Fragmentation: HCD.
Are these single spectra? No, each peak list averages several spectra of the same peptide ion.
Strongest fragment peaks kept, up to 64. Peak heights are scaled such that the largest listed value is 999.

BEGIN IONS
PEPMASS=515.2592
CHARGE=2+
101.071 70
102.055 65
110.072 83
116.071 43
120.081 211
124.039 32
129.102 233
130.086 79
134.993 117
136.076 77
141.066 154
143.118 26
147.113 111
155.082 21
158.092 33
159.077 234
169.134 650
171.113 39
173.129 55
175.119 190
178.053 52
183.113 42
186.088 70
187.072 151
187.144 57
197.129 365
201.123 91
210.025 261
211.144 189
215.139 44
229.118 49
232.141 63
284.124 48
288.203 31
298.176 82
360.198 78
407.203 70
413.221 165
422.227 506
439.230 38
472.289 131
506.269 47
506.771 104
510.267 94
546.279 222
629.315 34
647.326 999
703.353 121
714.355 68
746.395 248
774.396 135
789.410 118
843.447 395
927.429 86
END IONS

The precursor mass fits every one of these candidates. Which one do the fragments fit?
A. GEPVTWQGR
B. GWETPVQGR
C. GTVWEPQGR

A, which is GEPVTWQGR. Totals of matched b and y ions: 10 for A, 3 for B and 4 for C.

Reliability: very high, 99%
Interpreted peaks:
| m/z | ion |
|---|---|
| 175.119 | y1 |
| 232.141 | y2 |
| 360.198 | y3 |
| 546.279 | y4 |
| 647.326 | y5 |
| 746.395 | y6 |
| 843.447 | y7 |
| 422.227 | y7(2+) |
| 187.072 | b2 |
| 284.124 | b3 |
| 158.092 | y1-17 |
| 629.315 | y5-18 |
| 413.221 | y7-18(2+) |
| 159.077 | a2 |
| 169.134 | PV-28 internal |
| 173.129 | VT-28 internal |
| 183.113 | VT-18 internal |
| 186.088 | QG internal |
| 197.129 | PV internal |
| 201.123 | VT internal |
| 298.176 | PVT internal |
| 101.071 | Q immonium |
| 102.055 | E immonium |